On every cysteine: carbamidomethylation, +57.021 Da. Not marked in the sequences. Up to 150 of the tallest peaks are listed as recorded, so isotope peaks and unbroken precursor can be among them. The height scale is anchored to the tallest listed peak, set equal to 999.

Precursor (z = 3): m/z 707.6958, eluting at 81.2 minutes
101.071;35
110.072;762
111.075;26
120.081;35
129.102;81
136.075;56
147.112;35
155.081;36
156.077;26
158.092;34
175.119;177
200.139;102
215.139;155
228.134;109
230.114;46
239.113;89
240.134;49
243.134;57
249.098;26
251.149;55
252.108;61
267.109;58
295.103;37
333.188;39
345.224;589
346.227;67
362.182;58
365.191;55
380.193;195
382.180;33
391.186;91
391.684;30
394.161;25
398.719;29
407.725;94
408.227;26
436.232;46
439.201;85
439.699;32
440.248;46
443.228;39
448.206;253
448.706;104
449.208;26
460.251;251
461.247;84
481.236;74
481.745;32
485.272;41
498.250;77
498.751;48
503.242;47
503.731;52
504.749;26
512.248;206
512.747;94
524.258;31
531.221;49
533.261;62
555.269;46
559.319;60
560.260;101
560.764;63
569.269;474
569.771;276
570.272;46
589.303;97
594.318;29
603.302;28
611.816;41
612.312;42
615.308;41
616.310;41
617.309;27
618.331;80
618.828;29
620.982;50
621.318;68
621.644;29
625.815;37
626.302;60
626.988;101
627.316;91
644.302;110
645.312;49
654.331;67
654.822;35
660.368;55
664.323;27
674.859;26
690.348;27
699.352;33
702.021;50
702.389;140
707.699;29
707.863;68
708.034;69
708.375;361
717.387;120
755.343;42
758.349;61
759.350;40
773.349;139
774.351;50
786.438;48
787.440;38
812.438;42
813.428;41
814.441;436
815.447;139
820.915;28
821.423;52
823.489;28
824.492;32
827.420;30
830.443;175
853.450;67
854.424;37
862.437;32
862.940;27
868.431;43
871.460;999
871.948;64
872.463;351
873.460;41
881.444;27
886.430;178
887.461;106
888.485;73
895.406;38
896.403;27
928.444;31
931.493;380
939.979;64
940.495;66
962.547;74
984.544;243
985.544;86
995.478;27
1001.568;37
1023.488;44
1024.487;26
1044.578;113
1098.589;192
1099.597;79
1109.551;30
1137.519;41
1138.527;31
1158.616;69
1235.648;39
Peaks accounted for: 871.460 = y9, 110.072 = immonium H, 345.224 = y3, 569.269 = b9++, 814.441 = y8, 872.463 = y9 M+1, 569.771 = b9++ M+1, 460.251 = y4, 984.544 = y10, 512.248 = b8++, 380.193 = b3, 1098.589 = y11, 886.430 = b7, 175.119 = y1, 215.139 = a2, 773.349 = b6, 815.447 = y8 M+1, 717.387 = y7, 644.302 = b5, 228.134 = int. NI, 200.139 = int. NI-CO, 626.988 = y17+++, 560.260 = b9-H2O++, 512.747 = b8++ M+1, 407.725 = y8++, 239.113 = int. HT, 985.544 = y10 M+1, 618.331 = y12++, 1099.597 = y11 M+1, 481.236 = b4, 708.034 = precursor+++ M+1, 853.450 = y9-H2O, 346.227 = y3 M+1, 939.979 = y17++, 560.764 = b9-H2O++ M+1, 252.108 = int. HN, 559.319 = y5, 362.182 = b3-H2O, 267.109 = int. EH, 243.134 = b2, 136.075 = immonium Y, 660.368 = y6, 251.149 = int. LH, 365.191 = int. LHN, 821.423 = y15++ M+1, 774.351 = b6 M+1, 702.021 = precursor-NH3+++, 531.221 = int. EHTY, 503.242 = b8-H2O++, 436.232 = y9++, 570.272 = b9++ M+2, 1023.488 = b8, 755.343 = b6-H2O, 1137.519 = b9, 616.310 = a5, 873.460 = y9 M+2, 1235.648 = y12, 443.228 = y4-NH3, 625.815 = b10++, 155.081 = int. GP, 158.092 = y1-NH3, 862.437 = y16-H2O++, 1138.527 = b9 M+1, 707.699 = precursor+++, 398.719 = y8-H2O++, 618.828 = y12++ M+1, 820.915 = y15++, 617.309 = a5 M+1, 862.940 = y16-H2O++ M+1, 111.075 = immonium H M+1, 1024.487 = b8 M+1, 408.227 = y8++ M+1, 249.098 = int. EH-H2O, 394.161 = int. TYE
Proposed peptide: LEHTYELHNIGPGTVN[+0.9840]GLR - 0.99
Mods: deamidation on N16
Molecular formula: C93H145N27O30
Calculated monoisotopic mass: 2120.0651 Da
Error: +0.2 ppm
Share of listed intensity explained: 65%
Measured neutral mass: 2120.066 Da
Order not fixed by the main ion series: L1-E2, G17-L18

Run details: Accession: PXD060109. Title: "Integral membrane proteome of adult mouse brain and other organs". The specimen is from Mus musculus. Recorded for this sample: genotype: wild type; material: spleen; extract: integral membrane fraction (carbonate-extracted); time: adult. Proteolysis: trypsin.